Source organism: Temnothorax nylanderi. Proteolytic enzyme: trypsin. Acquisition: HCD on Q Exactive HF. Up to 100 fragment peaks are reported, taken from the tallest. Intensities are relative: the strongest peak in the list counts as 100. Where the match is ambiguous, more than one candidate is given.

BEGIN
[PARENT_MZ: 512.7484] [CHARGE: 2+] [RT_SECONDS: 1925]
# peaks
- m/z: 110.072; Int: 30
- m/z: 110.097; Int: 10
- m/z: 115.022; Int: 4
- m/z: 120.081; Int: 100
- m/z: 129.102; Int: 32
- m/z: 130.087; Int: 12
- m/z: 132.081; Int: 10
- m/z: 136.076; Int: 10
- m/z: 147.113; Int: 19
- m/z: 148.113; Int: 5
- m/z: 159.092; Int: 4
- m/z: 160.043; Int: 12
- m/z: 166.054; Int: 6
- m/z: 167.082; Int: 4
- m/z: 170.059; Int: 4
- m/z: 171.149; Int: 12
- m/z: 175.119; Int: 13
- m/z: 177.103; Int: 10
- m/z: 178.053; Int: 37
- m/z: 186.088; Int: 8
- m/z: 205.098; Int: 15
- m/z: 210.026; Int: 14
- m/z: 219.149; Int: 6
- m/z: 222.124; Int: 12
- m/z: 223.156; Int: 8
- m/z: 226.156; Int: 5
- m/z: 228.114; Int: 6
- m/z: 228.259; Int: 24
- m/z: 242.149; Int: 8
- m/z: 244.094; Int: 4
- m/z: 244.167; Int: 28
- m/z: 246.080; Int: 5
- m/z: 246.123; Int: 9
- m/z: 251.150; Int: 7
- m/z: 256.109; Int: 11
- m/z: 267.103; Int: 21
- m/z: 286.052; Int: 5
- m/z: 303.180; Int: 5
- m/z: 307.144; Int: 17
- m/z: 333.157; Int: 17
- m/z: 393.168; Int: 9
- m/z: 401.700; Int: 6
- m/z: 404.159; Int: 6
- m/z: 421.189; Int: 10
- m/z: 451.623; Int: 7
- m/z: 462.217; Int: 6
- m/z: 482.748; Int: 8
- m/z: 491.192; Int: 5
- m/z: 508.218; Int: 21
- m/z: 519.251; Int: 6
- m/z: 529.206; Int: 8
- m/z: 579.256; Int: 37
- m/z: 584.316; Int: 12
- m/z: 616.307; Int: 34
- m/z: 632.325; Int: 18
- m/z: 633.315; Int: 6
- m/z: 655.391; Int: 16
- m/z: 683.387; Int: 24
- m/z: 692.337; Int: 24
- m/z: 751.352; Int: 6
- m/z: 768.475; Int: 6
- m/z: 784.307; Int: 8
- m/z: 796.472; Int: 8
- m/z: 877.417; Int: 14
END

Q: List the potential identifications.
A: FGQLASNC(+57.02)K, probability 99%

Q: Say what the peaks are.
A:
147.113  y1 +K
307.144  y2 +C(+57.02)
421.189  y3 +N
508.218  y4 +S
579.256  y5 +A
692.337  y6 +L
877.417  y8 +GQ
205.098  b2 +FG
333.157  b3 +Q
129.102  y1-H2O
130.087  y1-NH3
404.159  y3-NH3
491.192  y4-NH3
401.700  y7-H2O 2+
177.103  a2
120.081  imm F